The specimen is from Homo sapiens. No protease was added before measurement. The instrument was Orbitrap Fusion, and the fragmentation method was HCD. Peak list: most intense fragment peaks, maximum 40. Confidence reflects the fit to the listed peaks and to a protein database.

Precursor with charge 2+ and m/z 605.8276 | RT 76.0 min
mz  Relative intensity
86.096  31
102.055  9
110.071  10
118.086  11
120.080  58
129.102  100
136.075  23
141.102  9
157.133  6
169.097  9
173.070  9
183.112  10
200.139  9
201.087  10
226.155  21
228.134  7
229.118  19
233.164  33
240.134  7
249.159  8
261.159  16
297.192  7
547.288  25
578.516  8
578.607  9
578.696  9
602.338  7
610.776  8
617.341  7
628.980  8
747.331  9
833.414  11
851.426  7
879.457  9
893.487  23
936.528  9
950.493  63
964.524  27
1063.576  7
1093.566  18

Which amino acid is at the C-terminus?
Valine, i.e. V.

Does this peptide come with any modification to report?
No, nothing to report.

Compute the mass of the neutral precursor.
That works out to 1209.641 Da: (m/z − 1.00728) × 2.

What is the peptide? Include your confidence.
FLAERLYAEV - near certain, 99%

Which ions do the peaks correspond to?
950.49 y8, 120.08 immonium F, 233.16 a2, 86.10 immonium L/I, 964.52 b8, 547.29 b9++, 136.08 immonium Y, 893.49 b7, 229.12 y2-H2O, 1093.57 b9, 261.16 b2, 118.09 y1, 201.09 internal AE, 879.46 y7, 102.06 immonium E, 936.53 a8, 1063.58 y9, 617.34 b5